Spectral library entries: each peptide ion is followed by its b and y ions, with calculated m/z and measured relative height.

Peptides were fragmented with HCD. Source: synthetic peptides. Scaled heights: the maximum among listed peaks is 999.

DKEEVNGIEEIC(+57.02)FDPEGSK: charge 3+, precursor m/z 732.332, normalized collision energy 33
147.113 ... 211 <y1>
234.145 ... 83 <y2>
244.129 ... 56 <b2>
291.166 ... 192 <y3>
373.172 ... 214 <b3>
470.197 ... 100 <y8²⁺>
517.262 ... 999 <y5>
601.283 ... 75 <b5>
632.289 ... 292 <y6>
772.347 ... 180 <b7>
779.357 ... 426 <y7>
939.388 ... 569 <y8>
1014.474 ... 175 <b9>
1052.472 ... 191 <y9>
1143.516 ... 292 <b10>
1181.514 ... 71 <y10>
1256.600 ... 64 <b11>

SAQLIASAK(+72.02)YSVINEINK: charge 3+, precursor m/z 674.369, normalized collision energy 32
131.081 ... 135 <y2²⁺>
147.113 ... 115 <y1>
159.076 ... 317 <b2>
261.156 ... 690 <y2>
287.135 ... 316 <b3>
400.219 ... 151 <b4>
503.282 ... 211 <y4>
553.298 ... 396 <b10²⁺>
584.340 ... 241 <b6>
617.325 ... 366 <y5>
671.372 ... 87 <b7>
719.383 ... 47 <y12²⁺>
730.409 ... 999 <y6>
742.409 ... 112 <b8>
754.901 ... 80 <y13²⁺>
916.510 ... 206 <y8>
1079.573 ... 919 <y9>
1192.621 ... 34 <b11>
1279.689 ... 212 <y10>

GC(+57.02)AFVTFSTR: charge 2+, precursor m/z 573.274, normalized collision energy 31
175.119 ... 149 <y1>
218.059 ... 660 <b2>
276.167 ... 44 <y2>
289.096 ... 713 <b3>
306.161 ... 34 <y5²⁺>
355.695 ... 11 <y6²⁺>
363.199 ... 153 <y3>
436.165 ... 130 <b4>
510.267 ... 236 <y4>
535.233 ... 29 <b5>
544.763 ... 2 <y9²⁺>
611.315 ... 999 <y5>
636.281 ... 12 <b6>
710.383 ... 882 <y6>
857.452 ... 761 <y7>
928.489 ... 811 <y8>

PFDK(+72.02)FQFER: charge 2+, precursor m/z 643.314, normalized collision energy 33
175.119 ... 213 <y1>
245.128 ... 123 <b2>
304.162 ... 55 <y2>
360.155 ... 199 <b3>
451.230 ... 148 <y3>
463.740 ... 27 <y6²⁺>
560.271 ... 96 <b4>
579.289 ... 197 <y4>
594.788 ... 12 <y8²⁺>
707.340 ... 27 <b5>
726.357 ... 404 <y5>
835.398 ... 16 <b6>
926.473 ... 438 <y6>
1041.500 ... 999 <y7>
1188.568 ... 711 <y8>

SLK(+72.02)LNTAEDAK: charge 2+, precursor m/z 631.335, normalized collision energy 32
147.113 ... 117 <y1>
201.123 ... 250 <b2>
218.150 ... 291 <y2>
333.177 ... 146 <y3>
365.211 ... 6 <b6²⁺>
401.239 ... 753 <b3>
462.219 ... 150 <y4>
465.251 ... 1 <b8²⁺>
514.324 ... 52 <b4>
522.764 ... 59 <b9²⁺>
531.277 ... 220 <y9²⁺>
533.257 ... 161 <y5>
587.819 ... 16 <y10²⁺>
628.366 ... 11 <b5>
634.304 ... 227 <y6>
748.347 ... 819 <y7>
861.431 ... 999 <y8>
929.494 ... 1 <b8>
1044.521 ... 40 <b9>
1061.547 ... 500 <y9>
1115.558 ... 4 <b10>
1174.631 ... 3 <y10>

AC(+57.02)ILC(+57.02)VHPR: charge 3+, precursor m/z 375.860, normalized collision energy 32
175.119 ... 308 <y1>
205.119 ... 18 <y3²⁺>
232.075 ... 464 <b2>
254.653 ... 14 <y4²⁺>
272.172 ... 566 <y2>
334.668 ... 304 <y5²⁺>
345.159 ... 53 <b3>
391.211 ... 680 <y6²⁺>
409.231 ... 461 <y3>
447.753 ... 303 <y7²⁺>
458.243 ... 8 <b4>
508.299 ... 512 <y4>
527.768 ... 90 <y8²⁺>
618.274 ... 8 <b5>
668.330 ... 999 <y5>
781.414 ... 475 <y6>
894.498 ... 6 <y7>

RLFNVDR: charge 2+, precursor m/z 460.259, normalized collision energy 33
175.119 ... 999 <y1>
266.156 ... 6 <b4²⁺>
270.192 ... 49 <b2>
290.146 ... 28 <y2>
389.214 ... 30 <y3>
417.261 ... 87 <b3>
503.257 ... 70 <y4>
531.304 ... 261 <b4>
630.372 ... 122 <b5>
650.326 ... 283 <y5>
745.399 ... 617 <b6>
763.410 ... 375 <y6>

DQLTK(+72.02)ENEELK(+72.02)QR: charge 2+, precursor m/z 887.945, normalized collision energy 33
175.119 ... 185 <y1>
244.093 ... 999 <b2>
303.178 ... 195 <y2>
357.177 ... 198 <b3>
458.225 ... 61 <b4>
503.294 ... 253 <y3>
616.378 ... 236 <y4>
658.341 ... 52 <b5>
659.336 ... 31 <y9²⁺>
709.860 ... 30 <y10²⁺>
745.420 ... 243 <y5>
787.383 ... 29 <b6>
874.463 ... 178 <y6>
988.506 ... 541 <y7>
1117.548 ... 778 <y8>
1272.595 ... 17 <b10>
1317.664 ... 518 <y9>
1418.712 ... 611 <y10>
1531.796 ... 160 <y11>

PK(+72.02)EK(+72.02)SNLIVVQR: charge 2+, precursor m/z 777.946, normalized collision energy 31
175.119 ... 712 <y1>
298.176 ... 813 <b2>
303.178 ... 352 <y2>
402.246 ... 238 <y3>
421.266 ... 37 <y7²⁺>
427.219 ... 539 <b3>
471.251 ... 8 <b7²⁺>
501.314 ... 414 <y4>
527.793 ... 35 <b8²⁺>
614.398 ... 338 <y5>
627.335 ... 138 <b4>
629.362 ... 49 <y10²⁺>
714.367 ... 40 <b5>
727.482 ... 104 <y6>
729.420 ... 51 <y11²⁺>
828.410 ... 27 <b6>
841.525 ... 185 <y7>
928.557 ... 623 <y8>
941.494 ... 77 <b7>
1054.578 ... 9 <b8>
1128.674 ... 356 <y9>
1153.646 ... 66 <b9>
1252.715 ... 11 <b10>
1257.716 ... 999 <y10>
1457.832 ... 80 <y11>

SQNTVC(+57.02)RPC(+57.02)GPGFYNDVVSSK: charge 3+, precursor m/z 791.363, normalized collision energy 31
147.113 ... 561 <y1>
216.098 ... 999 <b2>
234.145 ... 188 <y2>
260.160 ... 22 <y5²⁺>
321.177 ... 524 <y3>
330.141 ... 106 <b3>
420.245 ... 159 <y4>
456.227 ... 41 <y8²⁺>
519.314 ... 98 <y5>
530.257 ... 89 <b5>
552.240 ... 21 <b9²⁺>
606.798 ... 96 <y11²⁺>
634.341 ... 213 <y6>
715.324 ... 12 <y13²⁺>
731.322 ... 198 <b13²⁺>
841.901 ... 9 <y15²⁺>
846.389 ... 152 <b7>
911.447 ... 274 <y8>
921.917 ... 696 <y16²⁺>
943.441 ... 14 <b8>
971.451 ... 323 <y17²⁺>
1021.975 ... 118 <y18²⁺>
1058.515 ... 23 <y9>
1078.996 ... 817 <y19²⁺>
1160.494 ... 26 <b10>
1212.589 ... 109 <y11>
1269.611 ... 118 <y12>
1314.568 ... 46 <b12>
1624.699 ... 24 <b14>